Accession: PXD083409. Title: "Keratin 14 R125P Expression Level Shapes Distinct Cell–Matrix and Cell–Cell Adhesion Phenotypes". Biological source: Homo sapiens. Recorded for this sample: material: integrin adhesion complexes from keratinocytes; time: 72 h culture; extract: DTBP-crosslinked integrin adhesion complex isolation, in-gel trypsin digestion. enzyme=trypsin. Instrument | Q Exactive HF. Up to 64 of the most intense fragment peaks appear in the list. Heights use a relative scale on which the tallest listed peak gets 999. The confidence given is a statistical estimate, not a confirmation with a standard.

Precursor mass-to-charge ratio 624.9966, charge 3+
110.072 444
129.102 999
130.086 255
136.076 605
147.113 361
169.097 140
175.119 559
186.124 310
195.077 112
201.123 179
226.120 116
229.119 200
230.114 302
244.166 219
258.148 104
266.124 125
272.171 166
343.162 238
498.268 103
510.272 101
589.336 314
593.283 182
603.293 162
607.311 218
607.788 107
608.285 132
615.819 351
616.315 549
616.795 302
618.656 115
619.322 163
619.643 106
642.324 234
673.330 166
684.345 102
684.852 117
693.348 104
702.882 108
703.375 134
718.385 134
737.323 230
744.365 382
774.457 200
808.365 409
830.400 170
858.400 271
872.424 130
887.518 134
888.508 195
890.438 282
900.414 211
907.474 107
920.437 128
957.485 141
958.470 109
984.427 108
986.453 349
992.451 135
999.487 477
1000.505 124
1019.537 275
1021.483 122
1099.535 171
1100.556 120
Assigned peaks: 147.11 -> y1 +K | 589.34 -> y5 | 774.46 -> y6 +K[Carbamidomethyl] | 887.52 -> y7 +I | 642.32 -> b5 | 858.40 -> b7 +SE | 986.45 -> b8 +Q | 1099.54 -> b9 +I | 693.35 -> b11++ +K[Carbamidomethyl]T | 129.10 -> y1-H2O | 130.09 -> y1-NH3 | 684.35 -> b11-H2O++ | 684.85 -> b11-NH3++ | 830.40 -> a7 | 619.32 -> parent-NH3+++
Putative peptide: VRQEESEQIK[Carbamidomethyl]TLNNK - probable, 90%
Chemical formula: C77H133N25O29; Precursor error: -1.1 ppm; Bond coverage: 7 of 14; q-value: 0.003; Order not fixed by the main ion series: V1-E5, S6-E7, L12-N14